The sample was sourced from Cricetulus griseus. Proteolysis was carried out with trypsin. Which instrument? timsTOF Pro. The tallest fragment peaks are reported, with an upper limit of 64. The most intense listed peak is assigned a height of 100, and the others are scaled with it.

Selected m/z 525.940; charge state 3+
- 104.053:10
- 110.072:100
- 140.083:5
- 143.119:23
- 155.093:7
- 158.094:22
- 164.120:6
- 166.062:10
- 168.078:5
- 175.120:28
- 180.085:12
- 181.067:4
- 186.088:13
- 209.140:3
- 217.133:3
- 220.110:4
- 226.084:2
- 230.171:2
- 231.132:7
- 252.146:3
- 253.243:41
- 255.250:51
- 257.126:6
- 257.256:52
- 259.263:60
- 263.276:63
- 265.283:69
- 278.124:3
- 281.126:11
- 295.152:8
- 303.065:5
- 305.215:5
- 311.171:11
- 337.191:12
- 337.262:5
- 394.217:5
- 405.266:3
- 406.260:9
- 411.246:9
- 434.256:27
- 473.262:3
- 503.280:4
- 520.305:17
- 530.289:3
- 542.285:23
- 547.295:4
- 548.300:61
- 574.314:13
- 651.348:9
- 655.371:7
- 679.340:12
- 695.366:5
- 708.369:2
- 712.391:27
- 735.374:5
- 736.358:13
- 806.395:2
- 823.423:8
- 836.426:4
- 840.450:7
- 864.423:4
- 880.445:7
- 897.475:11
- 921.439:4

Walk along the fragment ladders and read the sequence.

Neutral precursor mass: 1574.798 Da, from m/z 525.940 at charge 3+.

Starting from water plus a proton (19.018), the y series reads from the C-terminus:
y1 175.120: +156.102 = R
y3 411.246: +236.126 = maybe H + V; order not shown
y4 542.285: +131.039 = M
y5 655.371: +113.086 = L/I
y6 712.391: +57.020 = G
y7 840.450: +128.059 = Q
y8 897.475: +57.025 = G
Mass difference, last y ion to MH+: 678.33 = a gap, left open

b ladder (N-terminus first), start = proton (1.007):
b1 434.256: +433.249 = E with the terminal +304.21
b2 548.300: +114.044 = N
b3 679.340: +131.040 = M
b4 736.358: +57.018 = G
b5 864.423: +128.065 = Q
b6 921.439: +57.016 = G

Putting the steps together: [TMTpro]-ENMGQGLM[gap 236.126]R. This is not a full sequence. Each L may be isoleucine.

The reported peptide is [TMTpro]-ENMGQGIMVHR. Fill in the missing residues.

236.126 = VH (calculated 236.127)
Total: 1574.798 Da calculated, 1574.798 Da from the precursor.

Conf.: very high, 99%
Peaks accounted for:
imm. M 104.05
imm. H 110.07
y1-NH3 158.09
y1 175.12
internal GQ 186.09
y2-NH3 295.15
whole tag 305.22
y3-NH3 394.22
a1 406.26
y3 411.25
b1 434.26
a2 520.31
b2-H2O 530.29
y4 542.29
b2 548.30
a3 651.35
y5 655.37
b3 679.34
y6-NH3 695.37
a4 708.37
y6 712.39
b4 736.36
y7-NH3 823.42
a5 836.43
y7 840.45
b5 864.42
y8-NH3 880.45
y8 897.48
b6 921.44